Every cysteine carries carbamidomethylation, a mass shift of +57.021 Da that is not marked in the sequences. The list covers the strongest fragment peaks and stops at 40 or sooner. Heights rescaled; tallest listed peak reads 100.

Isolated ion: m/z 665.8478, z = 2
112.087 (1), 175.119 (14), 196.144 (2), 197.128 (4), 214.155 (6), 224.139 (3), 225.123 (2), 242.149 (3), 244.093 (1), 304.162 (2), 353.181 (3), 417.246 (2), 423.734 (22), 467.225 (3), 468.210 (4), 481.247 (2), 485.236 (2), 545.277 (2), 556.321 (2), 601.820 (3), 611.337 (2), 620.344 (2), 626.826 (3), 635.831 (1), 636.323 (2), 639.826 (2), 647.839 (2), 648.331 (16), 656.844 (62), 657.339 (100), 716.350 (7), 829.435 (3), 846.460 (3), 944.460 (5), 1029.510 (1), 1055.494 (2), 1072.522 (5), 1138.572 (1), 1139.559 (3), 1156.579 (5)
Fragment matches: 112.087 = imm(R-NH3), 175.119 = y1, 214.155 = a2, 224.139 = b2-H2O, 225.123 = b2-NH3, 242.149 = b2, 244.093 = int(QD), 304.162 = y2, 353.181 = b3-NH3, 417.246 = y3, 423.734 = y6++, 467.225 = b4-H2O, 468.210 = b4-NH3, 481.247 = y7++, 485.236 = b4, 545.277 = y8++, 556.321 = y4-NH3, 601.820 = y9++, 656.844 = precursor-H2O++, 657.339 = precursor-NH3++, 716.350 = y5-NH3, 829.435 = y6-NH3, 846.460 = y6, 944.460 = y7-NH3, 1072.522 = y8-NH3, 1138.572 = b9-H2O, 1139.559 = b9-NH3, 1156.579 = b9
Top candidate: QLQDICRLER - near certain
Theoretical neutral mass: 1329.6823 Da
Mass error: -1.0 ppm
Share of listed intensity explained: 88%
Cleavages seen: 7 of 9
Neutral mass: 1329.681 Da

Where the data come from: Sample conditions: run type: standard. Fragmentation was done with HCD. Sample: chemically synthesised peptides.